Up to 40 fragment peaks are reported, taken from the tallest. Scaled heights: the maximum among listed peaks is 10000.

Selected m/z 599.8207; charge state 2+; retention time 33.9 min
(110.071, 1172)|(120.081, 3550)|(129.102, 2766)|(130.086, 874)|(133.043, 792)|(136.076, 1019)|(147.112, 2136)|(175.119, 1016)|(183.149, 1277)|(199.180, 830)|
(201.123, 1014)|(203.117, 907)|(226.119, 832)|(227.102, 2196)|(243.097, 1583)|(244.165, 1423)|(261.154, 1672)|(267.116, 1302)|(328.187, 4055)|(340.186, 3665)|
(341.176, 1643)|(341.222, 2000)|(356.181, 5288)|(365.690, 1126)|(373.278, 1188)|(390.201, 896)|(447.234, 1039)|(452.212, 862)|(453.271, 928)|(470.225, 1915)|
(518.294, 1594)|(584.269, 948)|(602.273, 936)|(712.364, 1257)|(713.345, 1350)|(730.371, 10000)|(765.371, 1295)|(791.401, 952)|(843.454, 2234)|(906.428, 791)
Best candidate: (fo)-VDIIPDKENK (90%)
Modifications: formylation on the N-terminus; Mass error: +2.3 ppm; Explained intensity: 55%; Bonds covered: 7 of 9; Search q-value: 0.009
Fragment assignments:
y1	147.112
y2	261.154
y3	390.201
y4	518.294
y6	730.371
y6 2+	365.690
y7	843.454
b2	243.097
b3	356.181
y1-H2O	129.102
y1-NH3	130.086
y6-H2O	712.364
y6-NH3	713.345
a3	328.187
internal PDKE	470.225
internal PDKEN	584.269

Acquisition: Digested with trypsin. For these measurements the instrument was Q Exactive and fragmentation was done by HCD.